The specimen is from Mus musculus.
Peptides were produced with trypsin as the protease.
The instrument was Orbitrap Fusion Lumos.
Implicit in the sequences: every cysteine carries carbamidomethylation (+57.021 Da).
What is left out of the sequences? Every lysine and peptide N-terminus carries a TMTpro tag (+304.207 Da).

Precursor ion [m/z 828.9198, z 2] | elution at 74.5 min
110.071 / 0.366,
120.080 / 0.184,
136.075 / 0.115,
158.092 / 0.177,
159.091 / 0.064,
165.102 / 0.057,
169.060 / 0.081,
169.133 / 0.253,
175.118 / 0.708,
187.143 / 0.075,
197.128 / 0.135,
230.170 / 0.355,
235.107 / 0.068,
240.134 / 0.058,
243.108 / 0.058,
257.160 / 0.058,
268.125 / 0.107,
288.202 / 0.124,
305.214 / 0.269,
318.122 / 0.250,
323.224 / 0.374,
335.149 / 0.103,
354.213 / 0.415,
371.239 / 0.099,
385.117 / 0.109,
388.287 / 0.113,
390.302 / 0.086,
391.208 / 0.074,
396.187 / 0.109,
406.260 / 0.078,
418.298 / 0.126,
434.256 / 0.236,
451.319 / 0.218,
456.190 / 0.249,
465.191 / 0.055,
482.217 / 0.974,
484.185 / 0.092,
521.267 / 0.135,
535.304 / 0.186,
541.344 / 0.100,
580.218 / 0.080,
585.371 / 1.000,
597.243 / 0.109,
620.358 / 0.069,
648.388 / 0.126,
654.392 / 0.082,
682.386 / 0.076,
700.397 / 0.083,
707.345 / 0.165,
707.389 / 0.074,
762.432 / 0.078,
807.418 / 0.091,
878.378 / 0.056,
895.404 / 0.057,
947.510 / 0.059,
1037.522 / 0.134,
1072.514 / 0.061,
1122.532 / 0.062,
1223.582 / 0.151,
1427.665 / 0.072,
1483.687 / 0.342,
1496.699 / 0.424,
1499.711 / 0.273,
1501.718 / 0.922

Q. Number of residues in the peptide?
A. Peptide length = 11 residues.

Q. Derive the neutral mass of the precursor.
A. 1655.825 Da = 2 × (m/z − 1.00728).

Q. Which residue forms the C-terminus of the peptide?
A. It is arginine (R).

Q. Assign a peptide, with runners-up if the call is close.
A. ETLNQGLDFCR, probability 0.99

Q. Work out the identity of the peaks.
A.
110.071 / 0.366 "unknown",
120.080 / 0.184 "immonium F",
136.075 / 0.115 "unknown",
158.092 / 0.177 "y_1-NH3",
159.091 / 0.064 "unknown",
165.102 / 0.057 "unknown",
169.060 / 0.081 "unknown",
169.133 / 0.253 "unknown",
175.118 / 0.708 "y_1",
187.143 / 0.075 "unknown",
197.128 / 0.135 "unknown",
230.170 / 0.355 "unknown",
235.107 / 0.068 "unknown",
240.134 / 0.058 "unknown",
243.108 / 0.058 "unknown",
257.160 / 0.058 "unknown",
268.125 / 0.107 "unknown",
288.202 / 0.124 "unknown",
305.214 / 0.269 "whole tag",
318.122 / 0.250 "y_2-NH3",
323.224 / 0.374 "unknown",
335.149 / 0.103 "y_2",
354.213 / 0.415 "unknown",
371.239 / 0.099 "unknown",
385.117 / 0.109 "unknown",
388.287 / 0.113 "unknown",
390.302 / 0.086 "unknown",
391.208 / 0.074 "unknown",
396.187 / 0.109 "unknown",
406.260 / 0.078 "a_1",
418.298 / 0.126 "unknown",
434.256 / 0.236 "b_1",
451.319 / 0.218 "unknown",
456.190 / 0.249 "unknown",
465.191 / 0.055 "y_3-NH3",
482.217 / 0.974 "y_3",
484.185 / 0.092 "unknown",
521.267 / 0.135 "unknown",
535.304 / 0.186 "b_2",
541.344 / 0.100 "unknown",
580.218 / 0.080 "y_4-NH3",
585.371 / 1.000 "unknown",
597.243 / 0.109 "y_4",
620.358 / 0.069 "unknown",
648.388 / 0.126 "b_3",
654.392 / 0.082 "unknown",
682.386 / 0.076 "unknown",
700.397 / 0.083 "unknown",
707.345 / 0.165 "unknown",
707.389 / 0.074 "unknown",
762.432 / 0.078 "b_4",
807.418 / 0.091 "unknown",
878.378 / 0.056 "y_7-NH3",
895.404 / 0.057 "y_7",
947.510 / 0.059 "b_6",
1037.522 / 0.134 "unknown",
1072.514 / 0.061 "unknown",
1122.532 / 0.062 "y_9",
1223.582 / 0.151 "y_10",
1427.665 / 0.072 "unknown",
1483.687 / 0.342 "unknown",
1496.699 / 0.424 "unknown",
1499.711 / 0.273 "unknown",
1501.718 / 0.922 "unknown"

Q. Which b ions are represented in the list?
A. b1, b2, b3, b4 and b6.

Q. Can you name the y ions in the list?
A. y1, y2, y3, y4, y7, y9 and y10.

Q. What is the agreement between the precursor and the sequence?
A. By calculation the m/z is 828.9204, which means an error of -0.7 ppm.